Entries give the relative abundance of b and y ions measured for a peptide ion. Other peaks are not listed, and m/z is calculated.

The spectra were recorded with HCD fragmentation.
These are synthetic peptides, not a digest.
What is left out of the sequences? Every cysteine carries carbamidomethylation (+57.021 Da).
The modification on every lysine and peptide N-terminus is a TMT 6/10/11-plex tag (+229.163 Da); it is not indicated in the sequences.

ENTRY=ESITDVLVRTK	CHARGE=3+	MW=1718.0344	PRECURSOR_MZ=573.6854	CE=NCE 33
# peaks
317.216 (I=100) (y(3)(2+))
359.213 (I=600) (b(1))
366.750 (I=200) (y(4)(2+))
376.276 (I=500) (y(1))
446.245 (I=200) (b(2))
472.826 (I=10000) (y(6)(2+))
477.323 (I=900) (y(2))
621.866 (I=200) (b(9)(2+))
637.406 (I=100) (y(9)(2+))
680.922 (I=300) (y(10)(2+))
775.404 (I=2100) (b(5))
874.472 (I=300) (b(6))
987.556 (I=200) (b(7))

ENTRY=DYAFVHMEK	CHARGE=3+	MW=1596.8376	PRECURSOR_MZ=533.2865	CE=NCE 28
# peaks
318.683 (I=100) (y(3)(2+))
345.197 (I=500) (b(1))
376.276 (I=2500) (y(1))
387.212 (I=10000) (y(4)(2+))
436.747 (I=800) (y(5)(2+))
481.750 (I=8799) (b(6)(2+))
505.318 (I=7598) (y(2))
508.260 (I=400) (b(2))
510.281 (I=300) (y(6)(2+))
547.271 (I=1700) (b(7)(2+))
579.298 (I=2300) (b(3))
611.792 (I=900) (b(8)(2+))
627.331 (I=300) (y(8)(2+))
636.359 (I=9502) (y(3))
726.366 (I=5200) (b(4))
773.418 (I=1899) (y(4))
825.434 (I=7202) (b(5))
872.486 (I=100) (y(5))
962.493 (I=200) (b(6))

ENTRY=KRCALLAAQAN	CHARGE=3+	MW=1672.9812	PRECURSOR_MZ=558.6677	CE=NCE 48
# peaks
133.061 (I=7402) (y(1))
204.098 (I=1000) (y(2))
294.218 (I=300) (b(1)(2+))
372.268 (I=700) (b(2)(2+))
452.284 (I=700) (b(3)(2+))
487.802 (I=3401) (b(4)(2+))
544.344 (I=10000) (b(5)(2+))
600.886 (I=9199) (b(6)(2+))
636.405 (I=5098) (b(7)(2+))
671.923 (I=900) (b(8)(2+))
735.953 (I=200) (b(9)(2+))
903.560 (I=300) (b(3))
974.597 (I=100) (b(4))
1087.681 (I=600) (b(5))
1200.765 (I=200) (b(6))
1271.802 (I=200) (b(7))

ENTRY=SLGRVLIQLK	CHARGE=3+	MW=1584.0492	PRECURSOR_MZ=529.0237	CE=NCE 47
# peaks
245.184 (I=200) (y(2)(2+))
317.202 (I=4299) (b(1))
322.208 (I=6499) (b(4)(2+))
371.742 (I=1200) (b(5)(2+))
376.276 (I=10000) (y(1))
428.284 (I=1700) (b(6)(2+))
430.286 (I=3501) (b(2))
471.831 (I=200) (y(6)(2+))
484.826 (I=900) (b(7)(2+))
487.308 (I=2400) (b(3))
489.360 (I=5298) (y(2))
548.856 (I=1801) (b(8)(2+))
578.392 (I=200) (y(8)(2+))
605.398 (I=200) (b(9)(2+))
617.418 (I=3301) (y(3))
634.934 (I=200) (y(9)(2+))
643.409 (I=300) (b(4))
730.502 (I=1801) (y(4))
742.477 (I=200) (b(5))
843.586 (I=700) (y(5))
855.561 (I=400) (b(6))
942.655 (I=300) (y(6))
968.645 (I=400) (b(7))
1096.704 (I=400) (b(8))
1209.788 (I=100) (b(9))

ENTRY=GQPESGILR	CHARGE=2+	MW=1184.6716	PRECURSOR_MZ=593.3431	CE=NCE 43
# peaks
175.119 (I=10000) (y(1))
287.192 (I=4299) (b(1))
288.203 (I=1200) (y(2))
401.287 (I=300) (y(3))
415.250 (I=9399) (b(2))
458.309 (I=800) (y(4))
512.303 (I=300) (b(3))
545.341 (I=3899) (y(5))
641.346 (I=1899) (b(4))
674.383 (I=400) (y(6))
728.378 (I=1500) (b(5))
771.436 (I=3201) (y(7))
785.399 (I=6802) (b(6))
898.483 (I=1500) (b(7))
899.495 (I=900) (y(8))

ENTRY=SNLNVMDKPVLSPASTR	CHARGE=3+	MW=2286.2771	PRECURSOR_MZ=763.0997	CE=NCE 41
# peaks
175.119 (I=6401) (y(1))
276.167 (I=900) (y(2))
317.202 (I=3799) (b(1))
363.199 (I=700) (y(3))
431.245 (I=7402) (b(2))
434.236 (I=600) (y(4))
464.267 (I=900) (y(9)(2+))
531.289 (I=4099) (y(5))
544.329 (I=3999) (b(3))
618.321 (I=3401) (y(6))
642.896 (I=6099) (y(10)(2+))
658.372 (I=10000) (b(4))
680.887 (I=3101) (b(8)(2+))
731.405 (I=2600) (y(7))
765.929 (I=600) (y(12)(2+))
778.947 (I=1801) (b(10)(2+))
830.473 (I=1100) (y(8))
835.489 (I=700) (b(11)(2+))
872.485 (I=500) (y(14)(2+))
879.005 (I=600) (b(12)(2+))
888.481 (I=1600) (b(6))
927.526 (I=7700) (y(9))
1003.508 (I=6201) (b(7))
1057.090 (I=500) (b(16)(2+))
1284.784 (I=1000) (y(10))
1399.811 (I=500) (y(11))
1530.851 (I=400) (y(12))

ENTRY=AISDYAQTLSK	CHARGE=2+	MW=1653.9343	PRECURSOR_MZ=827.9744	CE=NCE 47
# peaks
301.207 (I=10000) (b(1))
376.276 (I=2000) (y(1))
414.291 (I=2600) (b(2))
463.308 (I=2000) (y(2))
501.323 (I=1200) (b(3))
576.392 (I=600) (y(3))
616.350 (I=6602) (b(4))
677.440 (I=500) (y(4))
779.414 (I=1300) (b(5))
805.498 (I=200) (y(5))
850.451 (I=600) (b(6))
876.535 (I=100) (y(6))
978.509 (I=300) (b(7))

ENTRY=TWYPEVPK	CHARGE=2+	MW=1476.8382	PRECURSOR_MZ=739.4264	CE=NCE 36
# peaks
331.218 (I=3301) (b(1))
376.276 (I=1300) (y(1))
399.750 (I=100) (y(5)(2+))
473.328 (I=10000) (y(2))
517.297 (I=4600) (b(2))
572.397 (I=1600) (y(3))
680.361 (I=4299) (b(3))
701.440 (I=200) (y(4))
798.492 (I=6001) (y(5))
906.456 (I=2300) (b(5))
961.556 (I=1300) (y(6))
1005.524 (I=1801) (b(6))
1147.635 (I=700) (y(7))

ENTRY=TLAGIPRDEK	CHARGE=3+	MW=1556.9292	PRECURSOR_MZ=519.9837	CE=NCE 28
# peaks
331.218 (I=2153) (b(1))
376.276 (I=3691) (y(1))
437.253 (I=3076) (y(5)(2+))
444.302 (I=1230) (b(2))
469.803 (I=4460) (b(7)(2+))
505.318 (I=10000) (y(2))
522.306 (I=2461) (y(7)(2+))
527.316 (I=5229) (b(8)(2+))
557.825 (I=2769) (y(8)(2+))
572.361 (I=9844) (b(4))
591.838 (I=3076) (b(9)(2+))
614.367 (I=5229) (y(9)(2+))
620.345 (I=4307) (y(3))
685.445 (I=6768) (b(5))